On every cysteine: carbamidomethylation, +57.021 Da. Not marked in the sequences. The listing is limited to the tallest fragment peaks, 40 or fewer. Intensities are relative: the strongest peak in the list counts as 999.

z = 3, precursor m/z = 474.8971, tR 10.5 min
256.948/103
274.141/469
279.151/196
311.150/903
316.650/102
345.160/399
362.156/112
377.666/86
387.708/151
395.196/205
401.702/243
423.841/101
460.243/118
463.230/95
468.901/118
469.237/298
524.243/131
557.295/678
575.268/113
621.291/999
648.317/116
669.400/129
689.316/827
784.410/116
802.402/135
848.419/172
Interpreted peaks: 279.151 = y5-CH4SO++, 311.150 = y5++, 316.650 = b6++, 345.160 = b7++, 362.156 = b3+, 395.196 = y3+, 401.702 = b8++, 460.243 = y4-CH4SO+, 468.901 = precursor-H2O+++, 524.243 = y4+, 557.295 = y5-CH4SO+, 575.268 = b5+, 621.291 = y5+, 689.316 = b7+, 802.402 = b8+, 848.419 = y8+
Leading candidate: SHHNVGGLPETM(ox)K
How sure: almost certain
Formula: C59H95N19O20S | Monoisotopic mass: 1421.6721 Da | Error: -1.9 ppm | From protein: GMP synthase [glutamine-hydrolyzing] (guaA, Q1D5W6) | Residues: 349-361 | Protein's organism: Myxococcus xanthus | Precursor neutral mass: 1421.669 Da | Order not fixed by the main ion series: S1-H3, N4-V5, T11-K13

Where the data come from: This sample is of Myxococcus xanthus DK 1622 origin. Sample details: strain: DK1622 background; material: cells. Enzyme used for proteolysis: trypsin. Fragment spectra were generated by HCD and measured on Orbitrap Exploris 480.